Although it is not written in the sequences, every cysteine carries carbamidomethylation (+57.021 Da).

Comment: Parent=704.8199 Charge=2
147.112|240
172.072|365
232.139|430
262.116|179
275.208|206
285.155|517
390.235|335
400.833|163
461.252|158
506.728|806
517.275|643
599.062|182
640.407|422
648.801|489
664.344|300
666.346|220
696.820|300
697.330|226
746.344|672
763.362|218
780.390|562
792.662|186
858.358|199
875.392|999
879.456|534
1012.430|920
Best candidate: GNDNEVNFEDKK - 0.99
Mods: none; Molecular formula: C58H89N17O24; Monoisotopic mass: 1407.6266 Da; Precursor error: -1.0 ppm; Matched intensity: 26%; Bond coverage: 7 of 11; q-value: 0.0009; Order not fixed by the main ion series: G1-N2, D3-E5, F8-E9
Annotated peaks:
147.112|240 y(1)
172.072|365 b(2)
232.139|430 unknown
262.116|179 unknown
275.208|206 y(2)
285.155|517 unknown
390.235|335 y(3)
400.833|163 unknown
461.252|158 unknown
506.728|806 unknown
517.275|643 unknown
599.062|182 unknown
640.407|422 unknown
648.801|489 unknown
664.344|300 unknown
666.346|220 y(5)
696.820|300 unknown
697.330|226 unknown
746.344|672 unknown
763.362|218 y(6)-NH3
780.390|562 y(6)
792.662|186 unknown
858.358|199 unknown
875.392|999 unknown
879.456|534 y(7)
1012.430|920 unknown
Probably co-isolated: IGNIHENDGVEGR/2 at m/z 705.34, with 232.14 y(2); 285.16 b(3); 517.28 y(5); 664.34 b(6); 746.34 y(7)

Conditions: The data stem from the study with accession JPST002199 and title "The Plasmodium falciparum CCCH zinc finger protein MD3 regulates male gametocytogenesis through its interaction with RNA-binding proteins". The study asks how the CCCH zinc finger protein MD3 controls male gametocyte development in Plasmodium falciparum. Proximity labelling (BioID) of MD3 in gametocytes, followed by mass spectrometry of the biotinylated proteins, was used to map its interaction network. Experimental condition: organism: Plasmodium falciparum. Proteins were digested with trypsin. Fragmentation was done with HCD.